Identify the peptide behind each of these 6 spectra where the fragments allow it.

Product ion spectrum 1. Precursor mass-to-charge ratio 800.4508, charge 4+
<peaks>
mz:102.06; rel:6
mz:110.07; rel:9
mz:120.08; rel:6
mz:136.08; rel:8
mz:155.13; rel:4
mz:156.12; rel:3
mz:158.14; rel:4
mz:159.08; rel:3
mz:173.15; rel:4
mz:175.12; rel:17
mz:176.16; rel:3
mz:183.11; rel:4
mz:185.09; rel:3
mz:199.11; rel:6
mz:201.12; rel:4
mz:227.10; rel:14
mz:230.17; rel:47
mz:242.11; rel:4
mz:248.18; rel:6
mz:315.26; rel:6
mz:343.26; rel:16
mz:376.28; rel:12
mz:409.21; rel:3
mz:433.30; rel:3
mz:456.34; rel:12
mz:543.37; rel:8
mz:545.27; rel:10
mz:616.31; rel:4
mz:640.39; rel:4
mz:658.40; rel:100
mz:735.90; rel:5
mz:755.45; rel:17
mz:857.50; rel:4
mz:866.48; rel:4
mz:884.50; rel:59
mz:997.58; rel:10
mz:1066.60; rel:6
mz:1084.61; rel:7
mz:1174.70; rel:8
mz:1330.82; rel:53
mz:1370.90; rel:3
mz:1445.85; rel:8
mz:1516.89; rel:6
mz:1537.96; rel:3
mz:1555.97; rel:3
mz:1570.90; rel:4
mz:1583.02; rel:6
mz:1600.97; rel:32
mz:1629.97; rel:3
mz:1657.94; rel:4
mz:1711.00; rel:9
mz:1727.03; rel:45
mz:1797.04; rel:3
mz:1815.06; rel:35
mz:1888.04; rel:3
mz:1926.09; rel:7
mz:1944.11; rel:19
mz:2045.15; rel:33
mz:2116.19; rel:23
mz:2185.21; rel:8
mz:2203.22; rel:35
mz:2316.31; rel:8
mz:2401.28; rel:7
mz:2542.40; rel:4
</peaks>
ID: [TMT6plex]-LLSDPELSATESPLADK[TMT6plex]K[TMT6plex]APGSER - almost certain, 99%
Formula: C131[13C]12H239N32[15N]3O46
Monoisotopic mass: 3197.7752 Da
Error: -0.3 ppm
Explained intensity: 62%
Bonds covered: 16 of 23
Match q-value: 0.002
Explained peaks:
<peaks>
mz:102.06; rel:6; label:E immonium
mz:110.07; rel:9; label:none
mz:120.08; rel:6; label:none
mz:136.08; rel:8; label:none
mz:155.13; rel:4; label:none
mz:156.12; rel:3; label:none
mz:158.14; rel:4; label:none
mz:159.08; rel:3; label:int. SA
mz:173.15; rel:4; label:none
mz:175.12; rel:17; label:y1
mz:176.16; rel:3; label:none
mz:183.11; rel:4; label:int. LS-H2O
mz:185.09; rel:3; label:int. SP
mz:199.11; rel:6; label:int. PE-CO
mz:201.12; rel:4; label:int. LS
mz:227.10; rel:14; label:int. PE
mz:230.17; rel:47; label:whole tag
mz:242.11; rel:4; label:int. PGS
mz:248.18; rel:6; label:none
mz:315.26; rel:6; label:a1
mz:343.26; rel:16; label:b1
mz:376.28; rel:12; label:none
mz:409.21; rel:3; label:none
mz:433.30; rel:3; label:none
mz:456.34; rel:12; label:b2
mz:543.37; rel:8; label:b3
mz:545.27; rel:10; label:y5
mz:616.31; rel:4; label:y6
mz:640.39; rel:4; label:b4-H2O
mz:658.40; rel:100; label:b4
mz:735.90; rel:5; label:none
mz:755.45; rel:17; label:b5
mz:857.50; rel:4; label:none
mz:866.48; rel:4; label:b6-H2O
mz:884.50; rel:59; label:b6
mz:997.58; rel:10; label:b7
mz:1066.60; rel:6; label:b8-H2O
mz:1084.61; rel:7; label:b8
mz:1174.70; rel:8; label:none
mz:1330.82; rel:53; label:y8
mz:1370.90; rel:3; label:none
mz:1445.85; rel:8; label:y9
mz:1516.89; rel:6; label:y10
mz:1537.96; rel:3; label:none
mz:1555.97; rel:3; label:none
mz:1570.90; rel:4; label:none
mz:1583.02; rel:6; label:none
mz:1600.97; rel:32; label:none
mz:1629.97; rel:3; label:y11
mz:1657.94; rel:4; label:none
mz:1711.00; rel:9; label:none
mz:1727.03; rel:45; label:y12
mz:1797.04; rel:3; label:y13-NH3
mz:1815.06; rel:35; label:none
mz:1888.04; rel:3; label:none
mz:1926.09; rel:7; label:y14-NH3
mz:1944.11; rel:19; label:none
mz:2045.15; rel:33; label:none
mz:2116.19; rel:23; label:none
mz:2185.21; rel:8; label:y17-NH3
mz:2203.22; rel:35; label:none
mz:2316.31; rel:8; label:none
mz:2401.28; rel:7; label:none
mz:2542.40; rel:4; label:none
</peaks>

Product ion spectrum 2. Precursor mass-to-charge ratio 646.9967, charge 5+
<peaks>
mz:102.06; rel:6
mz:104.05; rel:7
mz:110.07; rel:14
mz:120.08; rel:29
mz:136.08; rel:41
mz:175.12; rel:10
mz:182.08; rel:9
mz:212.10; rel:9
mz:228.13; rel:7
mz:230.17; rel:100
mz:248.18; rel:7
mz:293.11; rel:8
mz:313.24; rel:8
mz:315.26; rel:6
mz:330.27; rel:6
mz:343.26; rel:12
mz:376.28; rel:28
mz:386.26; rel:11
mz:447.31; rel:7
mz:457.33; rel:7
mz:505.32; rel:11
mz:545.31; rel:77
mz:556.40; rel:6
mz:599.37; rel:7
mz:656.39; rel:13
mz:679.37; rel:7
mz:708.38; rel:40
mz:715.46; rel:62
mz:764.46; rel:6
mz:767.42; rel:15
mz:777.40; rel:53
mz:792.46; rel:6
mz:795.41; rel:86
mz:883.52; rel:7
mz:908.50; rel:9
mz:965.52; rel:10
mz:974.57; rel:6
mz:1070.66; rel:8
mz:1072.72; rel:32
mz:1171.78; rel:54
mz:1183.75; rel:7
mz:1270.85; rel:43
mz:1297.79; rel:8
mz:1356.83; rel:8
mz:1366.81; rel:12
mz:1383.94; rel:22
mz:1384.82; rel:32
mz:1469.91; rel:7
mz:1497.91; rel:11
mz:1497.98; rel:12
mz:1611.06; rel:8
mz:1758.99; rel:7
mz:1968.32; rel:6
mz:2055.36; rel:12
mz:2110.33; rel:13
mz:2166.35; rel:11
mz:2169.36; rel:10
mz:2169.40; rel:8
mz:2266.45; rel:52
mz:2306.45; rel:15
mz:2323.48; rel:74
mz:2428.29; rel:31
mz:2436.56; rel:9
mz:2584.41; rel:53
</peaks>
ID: [TMT6plex]-LSDYSIGPNSK[TMT6plex]LNLVVK[TMT6plex]PLEK[TMT6plex] - almost certain, 99%
Formula: C137[13C]16H256N30[15N]4O40
Monoisotopic mass: 3229.9461 Da
Error: +0.3 ppm
Explained intensity: 72%
Bonds covered: 18 of 20
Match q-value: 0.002
Explained peaks:
<peaks>
mz:102.06; rel:6; label:E immonium
mz:104.05; rel:7; label:none
mz:110.07; rel:14; label:none
mz:120.08; rel:29; label:none
mz:136.08; rel:41; label:Y immonium
mz:175.12; rel:10; label:none
mz:182.08; rel:9; label:none
mz:212.10; rel:9; label:int. PN
mz:228.13; rel:7; label:int. LN
mz:230.17; rel:100; label:whole tag
mz:248.18; rel:7; label:none
mz:293.11; rel:8; label:none
mz:313.24; rel:8; label:none
mz:315.26; rel:6; label:a1
mz:330.27; rel:6; label:none
mz:343.26; rel:12; label:b1
mz:376.28; rel:28; label:y1
mz:386.26; rel:11; label:none
mz:447.31; rel:7; label:none
mz:457.33; rel:7; label:int. VK[TMT6plex]
mz:505.32; rel:11; label:y2
mz:545.31; rel:77; label:b3
mz:556.40; rel:6; label:int. VVK[TMT6plex]
mz:599.37; rel:7; label:none
mz:656.39; rel:13; label:int. PNSK[TMT6plex]
mz:679.37; rel:7; label:none
mz:708.38; rel:40; label:b4
mz:715.46; rel:62; label:y4
mz:764.46; rel:6; label:none
mz:767.42; rel:15; label:a5
mz:777.40; rel:53; label:b5-H2O
mz:792.46; rel:6; label:none
mz:795.41; rel:86; label:b5
mz:883.52; rel:7; label:int. PNSK[TMT6plex]LN
mz:908.50; rel:9; label:b6
mz:965.52; rel:10; label:b7
mz:974.57; rel:6; label:none
mz:1070.66; rel:8; label:none
mz:1072.72; rel:32; label:y5
mz:1171.78; rel:54; label:y6
mz:1183.75; rel:7; label:none
mz:1270.85; rel:43; label:y7
mz:1297.79; rel:8; label:none
mz:1356.83; rel:8; label:none
mz:1366.81; rel:12; label:none
mz:1383.94; rel:22; label:y8
mz:1384.82; rel:32; label:none
mz:1469.91; rel:7; label:none
mz:1497.91; rel:11; label:none
mz:1497.98; rel:12; label:y9
mz:1611.06; rel:8; label:y10
mz:1758.99; rel:7; label:none
mz:1968.32; rel:6; label:y11
mz:2055.36; rel:12; label:y12
mz:2110.33; rel:13; label:none
mz:2166.35; rel:11; label:none
mz:2169.36; rel:10; label:none
mz:2169.40; rel:8; label:y13
mz:2266.45; rel:52; label:y14
mz:2306.45; rel:15; label:y15-NH3
mz:2323.48; rel:74; label:y15
mz:2428.29; rel:31; label:none
mz:2436.56; rel:9; label:y16
mz:2584.41; rel:53; label:none
</peaks>

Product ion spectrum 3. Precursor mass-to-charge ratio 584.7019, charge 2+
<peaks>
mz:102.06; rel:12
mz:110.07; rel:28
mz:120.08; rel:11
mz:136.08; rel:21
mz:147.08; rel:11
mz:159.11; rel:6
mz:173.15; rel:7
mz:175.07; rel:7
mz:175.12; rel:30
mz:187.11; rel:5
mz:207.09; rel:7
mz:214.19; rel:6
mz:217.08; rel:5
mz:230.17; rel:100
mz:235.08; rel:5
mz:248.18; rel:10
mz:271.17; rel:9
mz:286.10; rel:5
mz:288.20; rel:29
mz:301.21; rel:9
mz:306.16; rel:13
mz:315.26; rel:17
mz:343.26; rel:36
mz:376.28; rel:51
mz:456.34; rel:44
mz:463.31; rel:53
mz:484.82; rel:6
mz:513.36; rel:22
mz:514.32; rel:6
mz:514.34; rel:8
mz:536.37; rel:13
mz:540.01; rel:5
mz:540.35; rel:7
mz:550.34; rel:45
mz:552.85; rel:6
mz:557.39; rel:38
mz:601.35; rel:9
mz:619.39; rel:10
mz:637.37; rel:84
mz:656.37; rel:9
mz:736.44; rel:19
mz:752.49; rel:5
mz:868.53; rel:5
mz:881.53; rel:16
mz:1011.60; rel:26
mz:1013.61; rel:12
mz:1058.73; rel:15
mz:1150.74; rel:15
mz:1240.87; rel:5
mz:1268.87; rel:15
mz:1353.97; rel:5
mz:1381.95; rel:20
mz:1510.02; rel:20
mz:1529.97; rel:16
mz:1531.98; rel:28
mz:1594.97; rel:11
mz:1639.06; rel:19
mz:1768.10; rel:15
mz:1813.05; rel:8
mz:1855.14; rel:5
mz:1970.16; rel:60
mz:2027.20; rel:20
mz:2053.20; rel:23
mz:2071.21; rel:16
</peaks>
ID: none found

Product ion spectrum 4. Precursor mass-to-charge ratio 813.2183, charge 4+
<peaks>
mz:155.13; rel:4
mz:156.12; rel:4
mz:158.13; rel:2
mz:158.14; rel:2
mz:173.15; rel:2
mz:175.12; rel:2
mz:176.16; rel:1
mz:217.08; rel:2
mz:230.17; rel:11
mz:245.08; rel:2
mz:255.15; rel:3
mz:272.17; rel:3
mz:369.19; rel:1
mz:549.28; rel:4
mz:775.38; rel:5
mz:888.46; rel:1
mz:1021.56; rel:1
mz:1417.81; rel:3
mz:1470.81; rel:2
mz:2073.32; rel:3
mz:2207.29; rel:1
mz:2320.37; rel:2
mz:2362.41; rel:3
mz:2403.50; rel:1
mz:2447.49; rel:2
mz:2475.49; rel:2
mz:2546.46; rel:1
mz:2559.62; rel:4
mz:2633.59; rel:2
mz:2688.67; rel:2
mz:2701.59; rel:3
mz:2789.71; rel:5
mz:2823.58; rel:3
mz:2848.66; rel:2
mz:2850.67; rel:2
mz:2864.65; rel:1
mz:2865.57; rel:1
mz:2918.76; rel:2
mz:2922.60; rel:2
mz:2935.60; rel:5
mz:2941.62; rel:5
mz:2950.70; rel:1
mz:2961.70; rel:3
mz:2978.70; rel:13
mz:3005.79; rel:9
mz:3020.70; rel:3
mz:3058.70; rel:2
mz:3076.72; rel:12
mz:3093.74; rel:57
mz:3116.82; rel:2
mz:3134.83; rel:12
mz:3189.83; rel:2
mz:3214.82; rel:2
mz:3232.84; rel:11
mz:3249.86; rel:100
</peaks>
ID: no confident match

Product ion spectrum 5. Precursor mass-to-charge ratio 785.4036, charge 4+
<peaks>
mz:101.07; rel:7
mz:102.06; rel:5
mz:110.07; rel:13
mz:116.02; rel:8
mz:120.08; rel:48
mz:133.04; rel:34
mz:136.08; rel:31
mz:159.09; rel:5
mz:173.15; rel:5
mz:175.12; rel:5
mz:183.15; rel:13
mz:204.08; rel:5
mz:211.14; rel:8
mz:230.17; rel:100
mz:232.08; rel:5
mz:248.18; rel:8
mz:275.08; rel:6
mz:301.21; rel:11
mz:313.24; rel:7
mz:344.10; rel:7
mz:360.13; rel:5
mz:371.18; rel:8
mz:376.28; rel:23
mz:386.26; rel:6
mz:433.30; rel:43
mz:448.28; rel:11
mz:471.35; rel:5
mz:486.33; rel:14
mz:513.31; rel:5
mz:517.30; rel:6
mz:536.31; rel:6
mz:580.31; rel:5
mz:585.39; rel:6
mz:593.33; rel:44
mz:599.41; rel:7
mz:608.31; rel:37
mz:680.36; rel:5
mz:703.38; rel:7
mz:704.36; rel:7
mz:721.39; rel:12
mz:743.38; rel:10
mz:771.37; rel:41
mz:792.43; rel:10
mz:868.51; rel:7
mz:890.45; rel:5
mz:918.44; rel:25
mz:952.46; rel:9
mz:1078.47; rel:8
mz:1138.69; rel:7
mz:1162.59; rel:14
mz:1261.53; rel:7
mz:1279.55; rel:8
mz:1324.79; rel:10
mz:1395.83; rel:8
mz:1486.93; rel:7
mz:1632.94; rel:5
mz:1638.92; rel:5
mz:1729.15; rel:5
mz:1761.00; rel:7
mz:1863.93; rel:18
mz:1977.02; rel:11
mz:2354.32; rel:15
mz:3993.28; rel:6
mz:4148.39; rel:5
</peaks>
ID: [TMT6plex]-AFC[Carbamidomethyl]YFC[Carbamidomethyl]NSVQK[TMT6plex]LPIC[Carbamidomethyl]AQC[Carbamidomethyl]GK[TMT6plex] - almost certain, 99%
Formula: C130[13C]12H223N32[15N]3O36S4
Monoisotopic mass: 3137.5891 Da
Error: -1.2 ppm
Explained intensity: 80%
Bonds covered: 17 of 19
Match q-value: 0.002
Explained peaks:
<peaks>
mz:101.07; rel:7; label:Q immonium
mz:102.06; rel:5; label:none
mz:110.07; rel:13; label:none
mz:116.02; rel:8; label:none
mz:120.08; rel:48; label:F immonium
mz:133.04; rel:34; label:C(cam) immonium
mz:136.08; rel:31; label:Y immonium
mz:159.09; rel:5; label:none
mz:173.15; rel:5; label:none
mz:175.12; rel:5; label:none
mz:183.15; rel:13; label:int. LP-CO
mz:204.08; rel:5; label:int. C[Carbamidomethyl]A-CO
mz:211.14; rel:8; label:int. LP
mz:230.17; rel:100; label:whole tag
mz:232.08; rel:5; label:int. C[Carbamidomethyl]A
mz:248.18; rel:8; label:none
mz:275.08; rel:6; label:int. C[Carbamidomethyl]N
mz:301.21; rel:11; label:b1
mz:313.24; rel:7; label:none
mz:344.10; rel:7; label:none
mz:360.13; rel:5; label:int. C[Carbamidomethyl]AQ
mz:371.18; rel:8; label:int. PIC[Carbamidomethyl]
mz:376.28; rel:23; label:y1
mz:386.26; rel:6; label:none
mz:433.30; rel:43; label:y2
mz:448.28; rel:11; label:b2
mz:471.35; rel:5; label:int. K[TMT6plex]L
mz:486.33; rel:14; label:int. QK[TMT6plex]
mz:513.31; rel:5; label:none
mz:517.30; rel:6; label:none
mz:536.31; rel:6; label:none
mz:580.31; rel:5; label:a3
mz:585.39; rel:6; label:int. VQK[TMT6plex]
mz:593.33; rel:44; label:y3
mz:599.41; rel:7; label:int. QK[TMT6plex]L
mz:608.31; rel:37; label:b3
mz:680.36; rel:5; label:none
mz:703.38; rel:7; label:y4-H2O
mz:704.36; rel:7; label:y4-NH3
mz:721.39; rel:12; label:y4
mz:743.38; rel:10; label:a4
mz:771.37; rel:41; label:b4
mz:792.43; rel:10; label:y5
mz:868.51; rel:7; label:none
mz:890.45; rel:5; label:a5
mz:918.44; rel:25; label:b5
mz:952.46; rel:9; label:y6
mz:1078.47; rel:8; label:b6
mz:1138.69; rel:7; label:none
mz:1162.59; rel:14; label:y8
mz:1261.53; rel:7; label:b8-H2O
mz:1279.55; rel:8; label:b8
mz:1324.79; rel:10; label:none
mz:1395.83; rel:8; label:none
mz:1486.93; rel:7; label:none
mz:1632.94; rel:5; label:y10
mz:1638.92; rel:5; label:none
mz:1729.15; rel:5; label:none
mz:1761.00; rel:7; label:y11
mz:1863.93; rel:18; label:b11
mz:1977.02; rel:11; label:b12
mz:2354.32; rel:15; label:none
mz:3993.28; rel:6; label:none
mz:4148.39; rel:5; label:none
</peaks>

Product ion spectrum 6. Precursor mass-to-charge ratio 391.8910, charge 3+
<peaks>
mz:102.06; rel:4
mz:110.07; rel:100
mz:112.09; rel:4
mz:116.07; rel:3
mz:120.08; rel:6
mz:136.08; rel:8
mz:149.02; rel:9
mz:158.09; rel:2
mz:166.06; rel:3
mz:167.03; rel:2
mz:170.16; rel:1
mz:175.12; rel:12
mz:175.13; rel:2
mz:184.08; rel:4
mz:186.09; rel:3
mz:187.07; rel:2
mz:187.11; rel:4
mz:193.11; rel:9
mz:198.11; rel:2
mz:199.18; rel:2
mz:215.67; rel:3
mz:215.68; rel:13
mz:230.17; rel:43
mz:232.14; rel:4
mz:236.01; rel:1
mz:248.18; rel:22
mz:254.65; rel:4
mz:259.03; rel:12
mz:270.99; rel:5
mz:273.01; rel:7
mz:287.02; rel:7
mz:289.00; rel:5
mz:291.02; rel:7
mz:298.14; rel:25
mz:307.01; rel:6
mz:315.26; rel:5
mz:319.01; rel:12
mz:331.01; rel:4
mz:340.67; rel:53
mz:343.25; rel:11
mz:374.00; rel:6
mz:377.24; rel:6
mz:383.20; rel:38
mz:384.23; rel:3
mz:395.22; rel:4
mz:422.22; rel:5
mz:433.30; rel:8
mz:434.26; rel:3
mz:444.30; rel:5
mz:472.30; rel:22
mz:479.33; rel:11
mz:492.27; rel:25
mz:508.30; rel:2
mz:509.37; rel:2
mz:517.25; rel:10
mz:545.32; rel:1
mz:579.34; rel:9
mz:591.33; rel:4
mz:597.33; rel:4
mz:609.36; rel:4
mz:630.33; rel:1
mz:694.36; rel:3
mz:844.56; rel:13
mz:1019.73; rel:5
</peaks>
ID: unknown

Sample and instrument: Species: Homo sapiens. The protease used was trypsin. Analysis was carried out on Q Exactive HF-X. Peaks come from MaxQuant's processed lists, in which most multiply charged fragments are given as 1+.